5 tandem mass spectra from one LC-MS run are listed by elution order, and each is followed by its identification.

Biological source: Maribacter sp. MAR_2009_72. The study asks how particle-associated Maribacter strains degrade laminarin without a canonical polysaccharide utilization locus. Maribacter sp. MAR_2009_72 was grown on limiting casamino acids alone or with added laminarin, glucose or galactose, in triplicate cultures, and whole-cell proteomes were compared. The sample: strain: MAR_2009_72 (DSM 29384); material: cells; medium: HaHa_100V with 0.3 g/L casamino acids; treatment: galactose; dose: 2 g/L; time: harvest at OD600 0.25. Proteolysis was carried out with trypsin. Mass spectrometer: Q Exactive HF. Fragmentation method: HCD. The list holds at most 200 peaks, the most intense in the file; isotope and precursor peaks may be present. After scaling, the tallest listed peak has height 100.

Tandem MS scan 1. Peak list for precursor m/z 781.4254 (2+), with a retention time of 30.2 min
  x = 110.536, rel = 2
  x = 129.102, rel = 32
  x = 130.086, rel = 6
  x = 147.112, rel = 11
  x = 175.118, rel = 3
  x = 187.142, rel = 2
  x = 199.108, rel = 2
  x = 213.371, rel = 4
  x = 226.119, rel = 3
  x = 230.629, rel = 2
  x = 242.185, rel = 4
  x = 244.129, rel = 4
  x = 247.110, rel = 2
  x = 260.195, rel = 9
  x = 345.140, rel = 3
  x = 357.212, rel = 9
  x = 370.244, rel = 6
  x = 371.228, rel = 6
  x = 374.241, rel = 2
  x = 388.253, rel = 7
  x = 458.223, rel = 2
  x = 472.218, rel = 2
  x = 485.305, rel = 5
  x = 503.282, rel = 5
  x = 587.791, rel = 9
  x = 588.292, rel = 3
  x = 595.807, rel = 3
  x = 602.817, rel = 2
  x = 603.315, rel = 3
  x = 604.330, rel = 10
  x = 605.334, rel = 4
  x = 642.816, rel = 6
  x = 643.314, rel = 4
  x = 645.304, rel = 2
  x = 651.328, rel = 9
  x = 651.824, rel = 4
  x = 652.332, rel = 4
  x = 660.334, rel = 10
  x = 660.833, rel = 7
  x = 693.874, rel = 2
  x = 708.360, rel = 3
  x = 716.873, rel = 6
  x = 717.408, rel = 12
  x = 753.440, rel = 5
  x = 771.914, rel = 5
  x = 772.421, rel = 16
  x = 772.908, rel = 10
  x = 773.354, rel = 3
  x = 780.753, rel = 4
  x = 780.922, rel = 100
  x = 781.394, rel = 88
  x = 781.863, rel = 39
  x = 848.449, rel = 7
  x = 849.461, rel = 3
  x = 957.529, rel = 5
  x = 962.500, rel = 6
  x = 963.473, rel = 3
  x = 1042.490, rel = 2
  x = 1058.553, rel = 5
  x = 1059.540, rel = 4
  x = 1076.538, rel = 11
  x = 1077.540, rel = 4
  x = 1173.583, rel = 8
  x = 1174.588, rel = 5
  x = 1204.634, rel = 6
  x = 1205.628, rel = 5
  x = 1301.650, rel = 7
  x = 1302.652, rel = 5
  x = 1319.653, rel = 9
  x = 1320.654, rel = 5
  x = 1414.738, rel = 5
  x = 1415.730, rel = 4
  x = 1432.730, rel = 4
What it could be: {"KLDKNNMLTDQIK via the M+1 peak": "99%"}
Calculated mass: 1559.8341 Da; Matched intensity: 66%; Cleavages seen: 12 of 12; Protein match: DUF2892 domain-containing protein (SAMN05192540_3445, A0A1H4TE57)
Peak labels:
- 780.922: prec++
- 129.102: y1-H2O
- 772.421: prec-NH3++
- 717.408: y6
- 147.112: y1
- 1076.538: y9
- 660.334: y11++
- 604.330: y5
- 260.195: y2
- 1319.653: y11
- 651.328: b11++
- 357.212: b3
- 1173.583: b10
- 1301.650: b11
- 388.253: y3
- 848.449: y7
- 660.833: y11++ M+1
- 716.873: y12++
- 642.816: b11-NH3++
- 370.244: y3-H2O
- 130.086: y1-NH3
- 1204.634: y10
- 962.500: y8
- 371.228: y3-NH3
- 1320.654: y11 M+1
- 503.282: y4
- 1302.652: b11 M+1
- 485.305: b4
- 1205.628: y10 M+1
- 957.529: b8
- 1174.588: b10 M+1
- 1058.553: b9
- 1414.738: b12
- 771.914: prec-H2O++
- 651.824: b11++ M+1
- 643.314: b11-NH3++ M+1
- 244.129: internal DK
- 1077.540: y9 M+1
- 242.185: b2
- 1432.730: y12
- 605.334: y5 M+1
- 1415.730: b12 M+1
- 345.140: internal TDQ
- 603.315: y10++ M+1
- 708.360: y12-NH3++
- 602.817: y10++
- 458.223: internal LTDQ

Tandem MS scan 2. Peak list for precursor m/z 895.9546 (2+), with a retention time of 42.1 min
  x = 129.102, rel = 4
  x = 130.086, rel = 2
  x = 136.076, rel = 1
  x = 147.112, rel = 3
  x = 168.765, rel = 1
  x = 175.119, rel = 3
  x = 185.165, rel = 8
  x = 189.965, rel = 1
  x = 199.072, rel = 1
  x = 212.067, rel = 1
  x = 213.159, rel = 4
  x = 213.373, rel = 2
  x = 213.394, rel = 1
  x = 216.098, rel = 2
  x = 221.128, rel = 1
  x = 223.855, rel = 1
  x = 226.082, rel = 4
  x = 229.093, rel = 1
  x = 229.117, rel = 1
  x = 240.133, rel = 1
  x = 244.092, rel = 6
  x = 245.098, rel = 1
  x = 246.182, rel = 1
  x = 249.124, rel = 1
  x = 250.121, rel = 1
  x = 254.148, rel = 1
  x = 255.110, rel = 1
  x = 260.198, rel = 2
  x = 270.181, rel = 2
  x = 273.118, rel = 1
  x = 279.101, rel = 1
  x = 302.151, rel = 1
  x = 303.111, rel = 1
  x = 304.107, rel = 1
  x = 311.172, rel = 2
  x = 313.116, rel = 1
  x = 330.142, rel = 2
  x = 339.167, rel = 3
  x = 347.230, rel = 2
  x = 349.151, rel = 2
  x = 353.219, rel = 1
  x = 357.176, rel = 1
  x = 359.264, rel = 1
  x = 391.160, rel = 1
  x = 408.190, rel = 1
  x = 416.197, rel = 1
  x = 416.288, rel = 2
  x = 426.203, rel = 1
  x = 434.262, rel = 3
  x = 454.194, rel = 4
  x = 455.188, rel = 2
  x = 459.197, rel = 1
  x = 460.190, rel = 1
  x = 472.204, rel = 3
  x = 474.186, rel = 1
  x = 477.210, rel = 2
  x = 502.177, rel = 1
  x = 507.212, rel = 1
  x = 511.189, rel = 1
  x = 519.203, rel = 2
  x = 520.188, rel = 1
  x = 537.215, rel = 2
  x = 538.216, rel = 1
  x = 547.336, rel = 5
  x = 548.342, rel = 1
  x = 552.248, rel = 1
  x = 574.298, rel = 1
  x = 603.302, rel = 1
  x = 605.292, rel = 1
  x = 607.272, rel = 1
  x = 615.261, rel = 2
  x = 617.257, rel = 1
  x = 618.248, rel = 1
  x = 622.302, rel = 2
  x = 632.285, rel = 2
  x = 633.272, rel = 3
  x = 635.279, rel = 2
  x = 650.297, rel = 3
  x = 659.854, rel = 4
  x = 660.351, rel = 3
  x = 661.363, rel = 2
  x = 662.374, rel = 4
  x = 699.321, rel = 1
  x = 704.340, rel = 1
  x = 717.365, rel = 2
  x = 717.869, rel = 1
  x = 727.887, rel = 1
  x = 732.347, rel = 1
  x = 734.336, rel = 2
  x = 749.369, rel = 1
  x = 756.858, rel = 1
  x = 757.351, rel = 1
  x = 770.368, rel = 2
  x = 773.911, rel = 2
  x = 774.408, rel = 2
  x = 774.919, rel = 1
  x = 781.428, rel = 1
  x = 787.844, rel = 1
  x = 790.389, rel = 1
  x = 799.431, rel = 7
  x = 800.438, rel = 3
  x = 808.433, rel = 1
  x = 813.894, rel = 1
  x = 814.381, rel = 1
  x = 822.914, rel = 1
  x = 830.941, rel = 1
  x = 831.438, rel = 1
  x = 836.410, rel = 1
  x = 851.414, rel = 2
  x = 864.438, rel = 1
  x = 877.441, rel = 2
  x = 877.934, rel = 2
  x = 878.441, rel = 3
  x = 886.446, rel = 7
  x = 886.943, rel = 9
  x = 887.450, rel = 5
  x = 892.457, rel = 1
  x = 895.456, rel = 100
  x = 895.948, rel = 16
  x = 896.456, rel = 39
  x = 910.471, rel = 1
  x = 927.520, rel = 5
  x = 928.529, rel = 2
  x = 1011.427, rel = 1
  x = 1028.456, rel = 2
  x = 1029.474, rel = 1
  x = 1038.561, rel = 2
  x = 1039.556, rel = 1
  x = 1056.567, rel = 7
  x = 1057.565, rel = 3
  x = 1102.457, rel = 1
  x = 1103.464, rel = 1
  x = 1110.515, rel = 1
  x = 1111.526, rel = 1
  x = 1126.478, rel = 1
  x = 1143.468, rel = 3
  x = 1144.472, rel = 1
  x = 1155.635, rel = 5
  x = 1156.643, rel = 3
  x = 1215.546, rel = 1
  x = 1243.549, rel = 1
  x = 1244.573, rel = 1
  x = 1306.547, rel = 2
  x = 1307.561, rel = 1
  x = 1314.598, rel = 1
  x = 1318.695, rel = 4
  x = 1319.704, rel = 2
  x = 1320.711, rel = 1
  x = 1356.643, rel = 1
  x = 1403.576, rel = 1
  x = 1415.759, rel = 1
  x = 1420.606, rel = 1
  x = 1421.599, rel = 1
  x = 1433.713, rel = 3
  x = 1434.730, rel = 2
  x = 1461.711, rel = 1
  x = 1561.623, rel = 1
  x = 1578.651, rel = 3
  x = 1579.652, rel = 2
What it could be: {"ENLDYVEKHDLSSLK via the M+1 peak": "99%"}
Calculated mass: 1788.8894 Da; Matched intensity: 57%; Cleavages seen: 14 of 14
Peak labels:
- 895.456: prec++
- 886.943: prec-H2O++ M+1
- 886.446: prec-H2O++
- 1056.567: y9
- 799.431: y7
- 244.092: b2
- 1155.635: y10
- 547.336: y5
- 887.450: prec-H2O++ M+2
- 927.520: y8
- 454.194: b4-H2O
- 1318.695: y11
- 226.082: b2-H2O
- 129.102: y1-H2O
- 662.374: y6
- 659.854: y11++
- 1156.643: y10 M+1
- 1433.713: y12
- 1057.565: y9 M+1
- 339.167: b3-H2O
- 434.262: y4
- 147.112: y1
- 660.351: y11++ M+1
- 472.204: b4
- 800.438: y7 M+1
- 717.365: y12++
- 773.911: y13++
- 347.230: y3
- 928.529: y8 M+1
- 130.086: y1-NH3
- 734.336: b6
- 635.279: b5
- 216.098: a2
- 1038.561: y9-H2O
- 1319.704: y11 M+1
- 260.198: y2
- 774.408: y13++ M+1
- 717.869: y12++ M+1
- 617.257: b5-H2O
- 548.342: y5 M+1
- 136.076: immonium Y
- 1110.515: b9-H2O
- 1243.549: b10
- 618.248: b5-NH3
- 229.117: internal LD
- 757.351: b13-NH3++
- 1111.526: b9-H2O M+1
- 357.176: b3
- 756.858: b13-H2O++
- 245.098: b2 M+1
- 781.428: y7-H2O
- 831.438: y14++ M+1
- 1356.643: b11
- 607.272: a5
- 1320.711: y11 M+2
- 830.941: y14++
- 813.894: b14-NH3++
- 507.212: internal DYVE
- 1039.556: y9-H2O M+1

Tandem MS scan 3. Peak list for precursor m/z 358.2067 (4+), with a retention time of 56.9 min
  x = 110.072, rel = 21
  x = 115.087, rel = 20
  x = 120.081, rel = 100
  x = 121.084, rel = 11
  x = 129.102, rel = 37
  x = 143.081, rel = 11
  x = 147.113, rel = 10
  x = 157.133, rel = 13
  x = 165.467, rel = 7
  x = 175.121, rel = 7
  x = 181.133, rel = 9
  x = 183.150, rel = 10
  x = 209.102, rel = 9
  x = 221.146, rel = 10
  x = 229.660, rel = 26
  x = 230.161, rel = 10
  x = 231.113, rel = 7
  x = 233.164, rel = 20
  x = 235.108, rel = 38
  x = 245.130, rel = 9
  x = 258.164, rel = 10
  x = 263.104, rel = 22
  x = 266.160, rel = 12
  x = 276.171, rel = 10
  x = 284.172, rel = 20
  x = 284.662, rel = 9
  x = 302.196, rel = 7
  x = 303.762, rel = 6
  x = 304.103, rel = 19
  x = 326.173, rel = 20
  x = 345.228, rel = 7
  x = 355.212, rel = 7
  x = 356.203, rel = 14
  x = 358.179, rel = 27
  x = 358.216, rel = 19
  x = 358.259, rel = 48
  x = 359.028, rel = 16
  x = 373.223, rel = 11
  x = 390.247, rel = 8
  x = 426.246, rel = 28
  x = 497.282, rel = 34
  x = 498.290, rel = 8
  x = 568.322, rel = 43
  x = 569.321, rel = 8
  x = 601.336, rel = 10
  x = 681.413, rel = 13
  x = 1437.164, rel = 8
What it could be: {"KFPIDFLAAAAHK via the M+1 peak": "99%"}
Calculated mass: 1427.7925 Da; Matched intensity: 69%; Cleavages seen: 10 of 12
Peak labels:
- 120.081: immonium F
- 568.322: y6
- 235.108: internal DF-CO
- 129.102: y1-H2O
- 497.282: y5
- 426.246: y4
- 263.104: internal DF
- 110.072: immonium H
- 115.087: internal AA-CO
- 284.172: y2
- 326.173: internal PID
- 358.216: internal FPI
- 356.203: b3-NH3
- 681.413: y7
- 266.160: y2-H2O
- 373.223: b3
- 143.081: internal AA
- 121.084: immonium F M+1
- 276.171: b2
- 601.336: b5
- 147.113: y1
- 258.164: b2-H2O
- 284.662: y6++
- 209.102: internal AH
- 245.130: internal FP
- 498.290: y5 M+1
- 569.321: y6 M+1
- 345.228: a3
- 355.212: y3

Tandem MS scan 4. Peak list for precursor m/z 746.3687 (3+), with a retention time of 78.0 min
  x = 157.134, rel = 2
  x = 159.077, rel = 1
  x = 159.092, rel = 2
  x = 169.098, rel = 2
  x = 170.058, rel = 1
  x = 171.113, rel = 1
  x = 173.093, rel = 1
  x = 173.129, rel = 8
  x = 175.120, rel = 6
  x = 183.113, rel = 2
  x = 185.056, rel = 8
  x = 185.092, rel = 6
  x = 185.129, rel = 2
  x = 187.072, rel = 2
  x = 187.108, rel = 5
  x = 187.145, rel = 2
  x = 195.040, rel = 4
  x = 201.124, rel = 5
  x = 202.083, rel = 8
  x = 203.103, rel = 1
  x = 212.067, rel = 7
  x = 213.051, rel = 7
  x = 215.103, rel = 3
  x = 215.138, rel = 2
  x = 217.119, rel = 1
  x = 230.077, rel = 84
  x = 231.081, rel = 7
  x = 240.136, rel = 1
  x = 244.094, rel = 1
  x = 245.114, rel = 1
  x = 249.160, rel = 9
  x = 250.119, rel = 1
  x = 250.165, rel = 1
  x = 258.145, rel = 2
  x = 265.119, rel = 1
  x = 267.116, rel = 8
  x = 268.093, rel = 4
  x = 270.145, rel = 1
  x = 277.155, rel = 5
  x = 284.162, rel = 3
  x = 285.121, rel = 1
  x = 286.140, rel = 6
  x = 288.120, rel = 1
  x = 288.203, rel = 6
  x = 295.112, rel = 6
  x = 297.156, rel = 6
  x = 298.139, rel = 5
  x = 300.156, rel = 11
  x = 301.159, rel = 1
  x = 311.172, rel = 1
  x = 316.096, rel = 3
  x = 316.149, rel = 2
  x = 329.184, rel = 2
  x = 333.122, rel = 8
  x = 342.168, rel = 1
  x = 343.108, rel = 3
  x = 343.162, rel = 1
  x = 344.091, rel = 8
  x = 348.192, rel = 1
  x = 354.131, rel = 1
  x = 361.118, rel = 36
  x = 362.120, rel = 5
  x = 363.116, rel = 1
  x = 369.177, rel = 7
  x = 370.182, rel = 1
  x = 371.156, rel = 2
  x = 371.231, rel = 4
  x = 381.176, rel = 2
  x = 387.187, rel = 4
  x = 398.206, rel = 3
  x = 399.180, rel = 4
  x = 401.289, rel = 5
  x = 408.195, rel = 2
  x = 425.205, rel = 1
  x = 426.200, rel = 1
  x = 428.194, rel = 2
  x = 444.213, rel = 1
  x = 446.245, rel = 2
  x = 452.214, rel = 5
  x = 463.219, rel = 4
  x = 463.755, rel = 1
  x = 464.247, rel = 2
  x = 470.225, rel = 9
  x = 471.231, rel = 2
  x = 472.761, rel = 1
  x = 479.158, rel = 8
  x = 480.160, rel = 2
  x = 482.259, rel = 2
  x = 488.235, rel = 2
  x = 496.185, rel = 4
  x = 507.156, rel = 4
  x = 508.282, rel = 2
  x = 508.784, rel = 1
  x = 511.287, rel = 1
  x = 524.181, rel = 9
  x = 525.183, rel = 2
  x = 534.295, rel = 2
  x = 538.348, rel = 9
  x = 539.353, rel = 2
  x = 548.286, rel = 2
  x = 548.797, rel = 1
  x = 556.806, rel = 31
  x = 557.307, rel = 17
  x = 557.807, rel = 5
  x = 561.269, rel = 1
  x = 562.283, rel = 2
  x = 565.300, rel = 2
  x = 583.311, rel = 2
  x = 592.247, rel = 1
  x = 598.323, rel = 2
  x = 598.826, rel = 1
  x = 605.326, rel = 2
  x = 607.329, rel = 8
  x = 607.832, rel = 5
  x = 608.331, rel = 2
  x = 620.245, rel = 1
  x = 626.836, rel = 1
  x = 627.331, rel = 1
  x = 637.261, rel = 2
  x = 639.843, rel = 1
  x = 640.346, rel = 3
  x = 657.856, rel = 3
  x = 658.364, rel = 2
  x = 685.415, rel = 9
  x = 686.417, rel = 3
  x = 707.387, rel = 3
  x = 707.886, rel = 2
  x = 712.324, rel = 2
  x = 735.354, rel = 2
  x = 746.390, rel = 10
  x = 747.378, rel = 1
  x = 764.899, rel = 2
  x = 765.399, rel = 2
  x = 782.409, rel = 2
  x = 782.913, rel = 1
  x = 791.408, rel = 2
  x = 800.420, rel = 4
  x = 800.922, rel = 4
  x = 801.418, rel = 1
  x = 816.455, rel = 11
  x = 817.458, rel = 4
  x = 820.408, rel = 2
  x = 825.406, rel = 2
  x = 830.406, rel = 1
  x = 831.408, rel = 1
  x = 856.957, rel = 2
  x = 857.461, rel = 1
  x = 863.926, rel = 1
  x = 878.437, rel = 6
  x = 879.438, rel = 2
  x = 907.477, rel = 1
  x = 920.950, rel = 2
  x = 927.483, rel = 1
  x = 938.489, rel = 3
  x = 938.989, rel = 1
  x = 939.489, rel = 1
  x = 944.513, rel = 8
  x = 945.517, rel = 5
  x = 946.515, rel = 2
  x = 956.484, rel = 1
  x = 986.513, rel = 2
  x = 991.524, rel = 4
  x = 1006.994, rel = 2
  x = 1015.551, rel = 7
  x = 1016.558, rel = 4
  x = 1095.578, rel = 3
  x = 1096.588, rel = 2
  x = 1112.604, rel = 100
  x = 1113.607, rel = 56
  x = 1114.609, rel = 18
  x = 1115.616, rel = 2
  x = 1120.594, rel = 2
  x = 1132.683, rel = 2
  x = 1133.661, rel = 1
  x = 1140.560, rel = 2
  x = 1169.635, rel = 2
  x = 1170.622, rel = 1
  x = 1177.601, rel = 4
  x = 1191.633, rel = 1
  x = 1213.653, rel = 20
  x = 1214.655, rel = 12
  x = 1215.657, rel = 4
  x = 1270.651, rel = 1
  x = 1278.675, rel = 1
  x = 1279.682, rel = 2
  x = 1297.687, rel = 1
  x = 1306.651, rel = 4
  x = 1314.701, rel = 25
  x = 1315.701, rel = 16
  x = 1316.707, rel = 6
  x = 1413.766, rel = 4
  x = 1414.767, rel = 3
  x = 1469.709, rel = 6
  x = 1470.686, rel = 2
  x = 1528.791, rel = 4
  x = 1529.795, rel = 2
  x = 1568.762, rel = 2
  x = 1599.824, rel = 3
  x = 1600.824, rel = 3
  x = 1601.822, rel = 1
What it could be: {"DNMYIADVTTPAQMFHILR via the M+1 peak": "99%"}
Calculated mass: 2235.0816 Da; Matched intensity: 79%; Cleavages seen: 17 of 18
Peak labels:
- 1112.604: y9
- 230.077: b2
- 1113.607: y9 M+1
- 361.118: b3
- 556.806: y9++
- 1314.701: y11
- 1213.653: y10
- 1114.609: y9 M+2
- 557.307: y9++ M+1
- 1315.701: y11 M+1
- 1214.655: y10 M+1
- 300.156: internal IAD
- 816.455: y6
- 524.181: b4
- 685.415: y5
- 249.160: internal YI-CO
- 538.348: y4
- 607.329: y10++
- 173.129: internal VT-CO
- 202.083: a2
- 344.091: b3-NH3
- 267.116: internal MY-CO
- 944.513: y7
- 333.122: a3
- 212.067: b2-H2O
- 1015.551: y8
- 213.051: b2-NH3
- 231.081: b2 M+1
- 288.203: y2
- 286.140: internal ADV
- 1316.707: y11 M+2
- 185.092: internal TT-H2O
- 295.112: internal MY
- 297.156: internal PAQ
- 175.120: y1
- 362.120: b3 M+1
- 607.832: y10++ M+1
- 557.807: y9++ M+2
- 201.124: internal VT
- 298.139: internal DVT-H2O
- 945.517: y7 M+1
- 187.108: internal DV-CO
- 277.155: internal YI
- 401.289: y3
- 463.219: internal YIAD
- 1215.657: y10 M+2
- 507.156: b4-NH3
- 817.458: y6 M+1
- 387.187: internal ADVT
- 1413.766: y12
- 800.922: y14++ M+1
- 800.420: y14++
- 496.185: a4
- 1016.558: y8 M+1
- 1528.791: y13
- 1095.578: y9-NH3
- 686.417: y5 M+1
- 398.206: internal TPAQ
- 707.387: y12++
- 1600.824: y14 M+1
- 215.103: internal DV
- 657.856: y11++
- 1414.767: y12 M+1
- 343.108: b3-H2O
- 938.489: y16++
- 1599.824: y14
- 1096.588: y9-NH3 M+1
- 1115.616: y9 M+3
- 1529.795: y13 M+1
- 791.408: y14-H2O++
- 508.282: y8++
- 316.149: internal DVT
- 464.247: y7-NH3++
- 183.113: internal VT-H2O
- 539.353: y4 M+1
- 637.261: b5
- 408.195: internal MYI
- 525.183: b4 M+1
- 856.957: y15++
- 169.098: internal PA
- 946.515: y7 M+2
- 185.129: internal IA
- 712.324: internal PAQMFH
- 765.399: y13++ M+1
- 707.886: y12++ M+1
- 157.134: internal IA-CO
- 598.323: y10-H2O++
- 608.331: y10++ M+2
- 187.072: internal AD
- 428.194: internal PAQM
- 764.899: y13++
- 472.761: y7++
- 927.483: y7-NH3
- 203.103: internal TT
- 857.461: y15++ M+1
- 301.159: internal IAD M+1
- 801.418: y14++ M+2
- 270.145: internal TPA
- 938.989: y16++ M+1
- 159.077: internal AD-CO
- 1601.822: y14 M+2
- 508.784: y8++ M+1
- 348.192: internal YIA
- 598.826: y10-H2O++ M+1
- 250.165: internal YI-CO M+1
- 939.489: y16++ M+2

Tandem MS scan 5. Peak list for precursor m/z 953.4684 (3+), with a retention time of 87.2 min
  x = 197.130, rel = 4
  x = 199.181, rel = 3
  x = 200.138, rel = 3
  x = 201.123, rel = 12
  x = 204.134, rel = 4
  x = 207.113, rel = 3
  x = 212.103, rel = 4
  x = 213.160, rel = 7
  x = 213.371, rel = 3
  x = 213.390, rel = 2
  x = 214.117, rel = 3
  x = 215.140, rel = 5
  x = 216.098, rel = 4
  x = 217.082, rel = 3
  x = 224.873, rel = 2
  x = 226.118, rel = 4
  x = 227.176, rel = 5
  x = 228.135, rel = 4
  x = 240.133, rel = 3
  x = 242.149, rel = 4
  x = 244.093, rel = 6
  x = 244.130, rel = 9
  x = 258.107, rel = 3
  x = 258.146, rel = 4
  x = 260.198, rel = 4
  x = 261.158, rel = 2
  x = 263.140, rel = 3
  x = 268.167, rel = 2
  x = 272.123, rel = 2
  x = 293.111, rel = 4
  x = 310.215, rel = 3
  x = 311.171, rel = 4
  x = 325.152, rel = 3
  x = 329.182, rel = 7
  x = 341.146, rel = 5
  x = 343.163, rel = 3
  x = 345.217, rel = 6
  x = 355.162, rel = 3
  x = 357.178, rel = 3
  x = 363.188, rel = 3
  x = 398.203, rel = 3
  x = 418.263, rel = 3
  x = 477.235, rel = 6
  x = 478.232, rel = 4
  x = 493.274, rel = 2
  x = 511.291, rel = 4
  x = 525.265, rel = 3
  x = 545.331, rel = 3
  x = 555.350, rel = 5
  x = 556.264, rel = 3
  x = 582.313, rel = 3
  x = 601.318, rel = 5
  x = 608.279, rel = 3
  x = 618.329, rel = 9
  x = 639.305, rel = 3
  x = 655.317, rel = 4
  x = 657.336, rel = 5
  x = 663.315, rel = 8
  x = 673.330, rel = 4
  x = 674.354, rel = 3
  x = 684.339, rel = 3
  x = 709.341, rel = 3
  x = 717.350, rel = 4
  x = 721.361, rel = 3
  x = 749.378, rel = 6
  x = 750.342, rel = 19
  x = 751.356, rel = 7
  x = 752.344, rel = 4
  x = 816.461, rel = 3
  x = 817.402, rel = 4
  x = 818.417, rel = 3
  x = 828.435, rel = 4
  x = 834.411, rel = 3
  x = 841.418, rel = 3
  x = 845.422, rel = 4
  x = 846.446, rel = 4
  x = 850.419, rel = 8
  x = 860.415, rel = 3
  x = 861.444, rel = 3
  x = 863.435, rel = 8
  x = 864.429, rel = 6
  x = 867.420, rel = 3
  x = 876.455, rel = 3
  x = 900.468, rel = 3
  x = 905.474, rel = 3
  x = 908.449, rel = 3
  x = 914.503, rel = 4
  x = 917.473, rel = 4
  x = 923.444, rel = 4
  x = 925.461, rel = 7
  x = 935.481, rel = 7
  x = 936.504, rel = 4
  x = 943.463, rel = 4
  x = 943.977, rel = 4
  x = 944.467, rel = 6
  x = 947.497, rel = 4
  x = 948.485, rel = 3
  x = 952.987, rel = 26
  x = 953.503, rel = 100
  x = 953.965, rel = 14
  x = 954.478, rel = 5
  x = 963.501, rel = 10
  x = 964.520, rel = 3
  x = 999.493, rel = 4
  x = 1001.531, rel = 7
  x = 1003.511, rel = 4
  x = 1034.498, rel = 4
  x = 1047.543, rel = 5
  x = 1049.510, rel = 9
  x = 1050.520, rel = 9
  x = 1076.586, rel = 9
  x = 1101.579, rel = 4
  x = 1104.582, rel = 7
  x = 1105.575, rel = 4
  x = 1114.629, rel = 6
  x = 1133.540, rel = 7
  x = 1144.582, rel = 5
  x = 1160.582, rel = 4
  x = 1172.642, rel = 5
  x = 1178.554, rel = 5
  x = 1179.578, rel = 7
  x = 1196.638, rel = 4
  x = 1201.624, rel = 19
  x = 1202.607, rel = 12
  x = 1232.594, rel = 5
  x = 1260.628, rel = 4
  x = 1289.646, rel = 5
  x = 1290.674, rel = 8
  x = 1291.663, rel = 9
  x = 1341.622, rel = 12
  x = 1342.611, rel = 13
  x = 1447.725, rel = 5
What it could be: {"SLQSIQDSLTANSAVYEWISWNSEK via the M+2 peak": "90%"}
Calculated mass: 2855.3614 Da; Matched intensity: 18%; Cleavages seen: 12 of 24
Peak labels:
- 750.342: y6
- 1341.622: y10
- 201.123: b2
- 1049.510: y8
- 1050.520: y8 M+1
- 863.435: y7
- 663.315: y5
- 329.182: b3
- 477.235: y4
- 1178.554: y9
- 1144.582: b11
- 311.171: b3-H2O
- 845.422: y7-H2O
- 999.493: y17++
- 258.146: y2-H2O
- 1034.498: y18-NH3++
- 511.291: b5-H2O
- 398.203: b4-H2O
- 357.178: internal IQD
- 841.418: b8-H2O
- 525.265: y8++
- 363.188: y3